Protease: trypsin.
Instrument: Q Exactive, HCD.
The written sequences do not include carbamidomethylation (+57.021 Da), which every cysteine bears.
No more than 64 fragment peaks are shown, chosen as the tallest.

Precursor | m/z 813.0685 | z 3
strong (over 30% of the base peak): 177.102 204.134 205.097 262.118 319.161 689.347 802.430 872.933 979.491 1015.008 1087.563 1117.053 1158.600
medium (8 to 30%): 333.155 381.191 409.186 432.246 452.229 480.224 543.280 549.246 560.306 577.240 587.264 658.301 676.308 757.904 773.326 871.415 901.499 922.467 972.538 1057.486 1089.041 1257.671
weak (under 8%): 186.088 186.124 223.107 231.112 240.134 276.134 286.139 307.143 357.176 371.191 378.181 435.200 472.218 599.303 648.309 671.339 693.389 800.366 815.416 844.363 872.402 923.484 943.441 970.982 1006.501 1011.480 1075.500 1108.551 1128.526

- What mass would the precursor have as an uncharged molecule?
  2436.184 Da = 3 × (m/z − 1.00728).

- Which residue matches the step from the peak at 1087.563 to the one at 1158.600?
  Between the peaks lies a gap of 71.037, matching alanine (A), for which the residue mass is 71.037.

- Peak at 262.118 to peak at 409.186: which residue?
  The residue matching the gap of 147.068 is phenylalanine (F), residue mass 147.068.

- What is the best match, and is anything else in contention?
  1) GFGFANVDDEKVADAVIEQLN(+0.98)GK (99%)

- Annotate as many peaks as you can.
  177.102 a2 | 186.088 internal AN | 186.124 y2-H2O | 204.134 y2 | 205.097 b2 | 262.118 b3 | 276.134 internal GFA | 286.139 internal VAD | 319.161 y3 | 333.155 internal FAN | 357.176 internal QLN(+0.98) | 371.191 internal IEQ | 381.191 a4 | 409.186 b4 | 432.246 y4 | 452.229 a5 | 480.224 b5 | 543.280 y5-NH3 | 560.306 y5 | 577.240 b6-NH3 | 671.339 y6-H2O | 676.308 b7-NH3 | 689.347 y6 | 693.389 y13++ | 757.904 y14++ | 802.430 y7 | 815.416 y15++ | 872.933 y16++ | 901.499 y8 | 922.467 y17++ | 970.982 y18-NH3++ | 972.538 y9 | 979.491 y18++ | 1006.501 y19-NH3++ | 1015.008 y19++ | 1087.563 y10 | 1117.053 y21++ | 1158.600 y11 | 1257.671 y12

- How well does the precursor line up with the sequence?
  The m/z calculates to 813.0676, so the error is +1.1 ppm.